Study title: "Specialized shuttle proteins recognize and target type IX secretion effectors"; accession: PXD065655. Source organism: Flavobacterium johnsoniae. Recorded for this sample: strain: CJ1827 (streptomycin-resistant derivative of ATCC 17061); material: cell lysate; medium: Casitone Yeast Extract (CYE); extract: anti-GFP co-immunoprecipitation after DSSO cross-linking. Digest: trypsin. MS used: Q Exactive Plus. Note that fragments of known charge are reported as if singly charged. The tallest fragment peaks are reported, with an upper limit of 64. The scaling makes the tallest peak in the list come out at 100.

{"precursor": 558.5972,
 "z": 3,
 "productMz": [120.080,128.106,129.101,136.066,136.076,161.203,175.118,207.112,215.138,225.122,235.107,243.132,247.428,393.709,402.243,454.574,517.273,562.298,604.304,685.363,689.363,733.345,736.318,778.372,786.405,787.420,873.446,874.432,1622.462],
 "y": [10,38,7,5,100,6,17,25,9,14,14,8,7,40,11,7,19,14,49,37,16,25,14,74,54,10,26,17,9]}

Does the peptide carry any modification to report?
No modification to report.

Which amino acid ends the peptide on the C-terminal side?
Arginine, i.e. R.

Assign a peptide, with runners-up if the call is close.
  RELYTDYESDNLR, probability 0.99

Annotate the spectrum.
imm(Y) 136.08; b6 778.37; y5 604.30; y6 733.35; y4 517.27; y1 175.12; EL-H2O internal 225.12; b4 562.30; y3 402.24; EL-CO internal 215.14; EL internal 243.13

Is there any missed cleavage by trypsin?
1, namely after R1.

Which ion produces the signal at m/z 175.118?
The m/z 175.118 peak is y1, meaning the last residue (R), charge 1+.

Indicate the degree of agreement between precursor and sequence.
Since the calculated m/z is 558.5970, the error works out to +0.3 ppm.

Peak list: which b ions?
b4 and b6.